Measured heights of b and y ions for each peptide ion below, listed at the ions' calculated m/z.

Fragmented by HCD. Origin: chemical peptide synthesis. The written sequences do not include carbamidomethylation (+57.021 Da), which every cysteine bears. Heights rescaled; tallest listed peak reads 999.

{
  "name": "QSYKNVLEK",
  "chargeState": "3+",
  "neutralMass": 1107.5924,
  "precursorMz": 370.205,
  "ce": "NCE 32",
  "mass_to_charge": [147.11, 216.10, 244.66, 276.16, 365.73, 389.24, 447.26, 488.31, 490.77, 507.26, 602.35, 730.45],
  "I": [999, 33, 11, 626, 77, 724, 33, 209, 33, 33, 187, 121],
  "ann": ["y1", "b2", "y4++", "y2", "y6++", "y3", "y7++", "y4", "y8++", "b4", "y5", "y6"]
}

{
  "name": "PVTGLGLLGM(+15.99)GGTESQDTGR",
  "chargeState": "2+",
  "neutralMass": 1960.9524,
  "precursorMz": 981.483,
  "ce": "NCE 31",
  "mass_to_charge": [175.12, 197.13, 232.14, 298.18, 333.19, 355.20, 448.22, 468.28, 525.30, 576.27, 606.25, 638.39, 662.79, 663.31, 747.85, 751.47, 792.35, 804.39, 808.49, 832.90, 883.42, 893.40, 950.42, 955.53, 1007.44, 1012.55, 1069.57, 1154.47, 1211.50, 1299.66, 1324.58, 1437.66, 1494.69, 1607.77, 1664.79, 1765.84],
  "I": [80, 360, 130, 350, 529, 450, 160, 260, 300, 90, 10, 470, 50, 360, 50, 240, 130, 50, 60, 50, 140, 100, 200, 50, 649, 10, 10, 190, 999, 30, 500, 100, 330, 10, 60, 30],
  "ann": ["y1", "b2", "y2", "b3", "y3", "b4", "y4", "b5", "b6", "y5", "y12++", "b7", "y13++", "y6", "y15++", "b8", "y7", "y16++", "b9", "y17++", "y18++", "y8", "y9", "b10", "y10", "b11", "b12", "y11", "y12", "b14", "y13", "y14", "y15", "y16", "y17", "y18"]
}

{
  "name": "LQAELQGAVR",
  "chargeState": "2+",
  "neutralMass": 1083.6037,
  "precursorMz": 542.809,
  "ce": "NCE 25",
  "mass_to_charge": [175.12, 242.15, 274.19, 313.19, 345.22, 402.25, 442.23, 486.27, 530.30, 555.31, 643.39, 683.37, 772.43, 843.47, 971.53],
  "I": [30, 569, 20, 100, 10, 130, 60, 110, 150, 30, 150, 20, 180, 999, 20],
  "ann": ["y1", "b2", "y2", "b3", "y3", "y4", "b4", "y9++", "y5", "b5", "y6", "b6", "y7", "y8", "y9"]
}